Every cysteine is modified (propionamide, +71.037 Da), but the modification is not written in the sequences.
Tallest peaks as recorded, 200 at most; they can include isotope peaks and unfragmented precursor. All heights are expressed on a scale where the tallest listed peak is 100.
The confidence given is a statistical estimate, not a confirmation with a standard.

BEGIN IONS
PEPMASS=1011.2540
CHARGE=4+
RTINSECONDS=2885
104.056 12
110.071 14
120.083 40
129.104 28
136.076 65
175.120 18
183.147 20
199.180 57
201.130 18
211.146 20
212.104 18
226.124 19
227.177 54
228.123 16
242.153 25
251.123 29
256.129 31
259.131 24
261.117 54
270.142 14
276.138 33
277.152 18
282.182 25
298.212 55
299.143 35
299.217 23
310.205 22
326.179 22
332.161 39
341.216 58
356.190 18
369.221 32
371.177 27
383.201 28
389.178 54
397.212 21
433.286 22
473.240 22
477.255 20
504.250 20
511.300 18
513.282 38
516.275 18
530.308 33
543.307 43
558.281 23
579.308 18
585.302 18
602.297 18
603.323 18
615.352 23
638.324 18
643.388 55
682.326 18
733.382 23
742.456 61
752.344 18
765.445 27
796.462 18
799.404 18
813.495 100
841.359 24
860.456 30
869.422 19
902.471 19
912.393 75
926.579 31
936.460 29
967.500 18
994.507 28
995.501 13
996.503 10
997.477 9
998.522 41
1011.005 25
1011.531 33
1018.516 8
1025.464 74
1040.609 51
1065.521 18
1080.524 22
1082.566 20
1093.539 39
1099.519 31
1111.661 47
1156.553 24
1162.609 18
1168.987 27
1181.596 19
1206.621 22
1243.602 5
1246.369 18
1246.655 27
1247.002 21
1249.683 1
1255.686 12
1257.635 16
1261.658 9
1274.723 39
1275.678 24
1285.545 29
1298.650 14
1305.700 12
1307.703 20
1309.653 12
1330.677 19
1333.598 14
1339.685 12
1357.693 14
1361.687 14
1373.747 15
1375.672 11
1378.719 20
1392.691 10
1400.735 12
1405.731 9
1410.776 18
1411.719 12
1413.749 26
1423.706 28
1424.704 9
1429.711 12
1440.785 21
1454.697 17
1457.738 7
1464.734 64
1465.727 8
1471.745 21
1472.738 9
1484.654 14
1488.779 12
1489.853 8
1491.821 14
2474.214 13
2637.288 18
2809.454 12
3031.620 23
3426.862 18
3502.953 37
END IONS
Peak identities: 813.50 y7, 136.08 Y immonium, 742.46 y6, 643.39 y5, 1040.61 y9, 1111.66 y10, 1274.72 y11, 513.28 y4-NH3, 530.31 y4, 926.58 y8, 1099.52 b18++, 936.46 b16++, 1423.71 b12, 1471.75 y24-H2O++, 1181.60 b10, 175.12 y1, 796.46 y7-NH3, 2637.29 b21, 270.14 b5++, 2474.21 b20, 1375.67 b22-H2O++, 1405.73 b12-H2O, 1424.70 b12 13C
Peptide call: SPKPEEWDIVKNPSYTYYIYYMYANIAVLNQLR [strong, 90%]
Molecular formula: C190H277N43O53S
Calculated mass: 4041.0023 Da
Mass error: -3.8 ppm
Intensity explained: 22%
Cleavages seen: 16 of 32
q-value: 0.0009
Source protein: AMP deaminase (ampd1, A0A8C4IA17)
Neutral mass: 4040.987 Da
Order not shown by the fragments: S1-E5, E6-V10, K11-N12, P13-T16, I19-Y20, N30-L32

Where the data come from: The origin of the sample is Dicentrarchus labrax. Recorded for this sample: run type: pooled QC. The peptides result from digestion with trypsin. Acquisition instrument: TripleTOF 5600.